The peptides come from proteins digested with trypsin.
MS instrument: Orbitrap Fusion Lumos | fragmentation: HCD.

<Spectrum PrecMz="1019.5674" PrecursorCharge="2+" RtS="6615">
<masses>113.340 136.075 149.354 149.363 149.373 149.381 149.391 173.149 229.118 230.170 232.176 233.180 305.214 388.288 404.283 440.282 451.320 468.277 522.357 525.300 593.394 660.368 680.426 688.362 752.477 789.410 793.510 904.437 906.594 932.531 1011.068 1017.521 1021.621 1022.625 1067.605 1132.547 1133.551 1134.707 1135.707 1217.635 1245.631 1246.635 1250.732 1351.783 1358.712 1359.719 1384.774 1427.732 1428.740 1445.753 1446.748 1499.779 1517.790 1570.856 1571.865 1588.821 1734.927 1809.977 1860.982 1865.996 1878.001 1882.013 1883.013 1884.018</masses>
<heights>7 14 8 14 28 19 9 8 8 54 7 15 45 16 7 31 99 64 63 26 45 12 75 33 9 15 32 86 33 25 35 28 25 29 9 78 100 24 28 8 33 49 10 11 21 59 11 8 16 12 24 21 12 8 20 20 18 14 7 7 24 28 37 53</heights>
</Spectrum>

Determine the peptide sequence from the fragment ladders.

The neutral mass calculated from the precursor m/z 1019.5674 and charge 2+ is 2037.120 Da.

From a start of water plus a proton (19.018), the y ions read from the C-terminal end:
y1 451.320: +432.302 = K(+304.21)
y2 522.357: +71.037 = A
y3 593.394: +71.037 = A
y4 680.426: +87.032 = S
y5 793.510: +113.084 = L/I
y6 906.594: +113.084 = L/I
y7 1021.621: +115.027 = D
y8 1134.707: +113.086 = L/I
y ion 1570.856: +436.149 = an unread stretch
Taking the last y ion from MH+ leaves 467.27 = Y with the terminal +304.21

The b ladder begins at 1.007 (a proton) and is read from the N-terminus:
b1 468.277: +467.270 = Y with the terminal +304.21
b2 525.300: +57.023 = G
b3 688.362: +163.062 = Y
b4 789.410: +101.048 = T
b5 904.437: +115.027 = D
b6 1017.521: +113.084 = L/I
b7 1132.547: +115.026 = D
b8 1245.631: +113.084 = L/I
b9 1358.712: +113.081 = L/I
b10 1445.753: +87.041 = S
The whole peptide (MH+ - H2O) lies 574.36 above the last b ion, matching an unread stretch

The spectrum is assigned to [TMTpro]-YGYTDIDLLSAAK[TMTpro], calculated mass 2037.128 Da. Caveat: nothing in these steps tells L from I.

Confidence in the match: very high
Annotated peaks: 451.320 = y1, 522.357 = y2, 593.394 = y3, 680.426 = y4, 793.510 = y5, 906.594 = y6, 1021.621 = y7, 1134.707 = y8, 1570.856 = y12, 468.277 = b1, 525.300 = b2, 688.362 = b3, 789.410 = b4, 904.437 = b5, 1017.521 = b6, 1132.547 = b7, 1245.631 = b8, 1358.712 = b9, 1445.753 = b10, 1427.732 = b10-H2O, 440.282 = a1, 660.368 = a3, 1217.635 = a8, 229.118 = DI internal, 136.075 = imm(Y), 305.214 = intact tag, 1022.625 = y7 13C, 1133.551 = b7 13C, 1135.707 = y8 13C, 1246.635 = b8 13C